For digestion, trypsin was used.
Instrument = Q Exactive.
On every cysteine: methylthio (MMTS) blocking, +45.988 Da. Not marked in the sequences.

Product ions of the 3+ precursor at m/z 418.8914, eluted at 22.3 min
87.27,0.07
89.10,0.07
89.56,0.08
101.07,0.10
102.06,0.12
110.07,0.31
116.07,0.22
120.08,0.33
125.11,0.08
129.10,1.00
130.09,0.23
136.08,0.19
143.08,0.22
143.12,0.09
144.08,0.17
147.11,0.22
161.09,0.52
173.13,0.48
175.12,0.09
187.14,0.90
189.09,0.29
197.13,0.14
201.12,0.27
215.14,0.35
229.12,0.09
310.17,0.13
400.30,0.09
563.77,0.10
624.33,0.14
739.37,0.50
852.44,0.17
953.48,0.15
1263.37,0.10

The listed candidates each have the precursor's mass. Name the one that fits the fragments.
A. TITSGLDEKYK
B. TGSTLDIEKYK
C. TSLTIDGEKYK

(C)
For the b and y ions, the match counts are 4 for A, 2 for B and 7 for C.

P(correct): 99%
Peak annotations: immonium E (102.06); y1-H2O (129.10); y1-NH3 (130.09); immonium Y (136.08); y1 (147.11); a2 (161.09); b2 (189.09); y2 (310.17); y5 (624.33); y6 (739.37); y7 (852.44); y8 (953.48)